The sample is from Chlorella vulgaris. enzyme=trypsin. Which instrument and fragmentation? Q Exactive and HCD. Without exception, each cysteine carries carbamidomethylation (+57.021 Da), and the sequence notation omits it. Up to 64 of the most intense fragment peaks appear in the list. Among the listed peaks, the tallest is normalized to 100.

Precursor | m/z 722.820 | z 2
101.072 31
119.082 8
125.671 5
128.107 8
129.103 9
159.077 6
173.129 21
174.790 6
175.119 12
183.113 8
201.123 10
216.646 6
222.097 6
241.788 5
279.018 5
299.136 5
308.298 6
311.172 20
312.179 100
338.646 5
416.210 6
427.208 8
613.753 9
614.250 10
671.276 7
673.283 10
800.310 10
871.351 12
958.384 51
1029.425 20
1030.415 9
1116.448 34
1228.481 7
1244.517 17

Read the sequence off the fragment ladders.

The uncharged mass of the precursor at m/z 722.820 (2+) is 1443.625 Da.

Starting from water plus a proton (19.018), the y series reads from the C-terminus:
y1 175.119: +156.101 = R
y2 312.179: +137.060 = H
y3 427.208: +115.029 = D
y5 671.276: +244.068 = possibly D + E (order not shown)
y6 800.310: +129.034 = E
y7 871.351: +71.041 = A
y8 958.384: +87.033 = S
y9 1029.425: +71.041 = A
y10 1116.448: +87.023 = S
y11 1244.517: +128.069 = Q
MH+ minus the last y ion: 200.12 = possibly L/I + S, or T + V (order not shown)

b series, N-terminal end first, starting from the mass of a proton (1.007):
b2 201.123: +200.116 = possibly L/I + S, or T + V (order not shown)
b4 416.210: +215.087 = possibly N + T, or Q + S (order not shown)

Partial sequence: {200.116}QSASAE{244.068}DHR.

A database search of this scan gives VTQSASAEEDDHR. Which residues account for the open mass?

200.116: VT, 200.116 by calculation
244.068: ED, 244.070 by calculation
Calculated mass 1443.623 Da; observed 1443.625 Da.

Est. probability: 0.99
Peak annotations:
101.072  imm Q
159.077  int(SA)
173.129  a2+
175.119  y1+
183.113  b2-H2O+
201.123  b2+
311.172  b3-H2O+
312.179  y2+
416.210  b4+
427.208  y3+
613.753  y11-H2O++
614.250  y11-NH3++
671.276  y5+
673.283  y12++
800.310  y6+
871.351  y7+
958.384  y8+
1029.425  y9+
1116.448  y10+
1244.517  y11+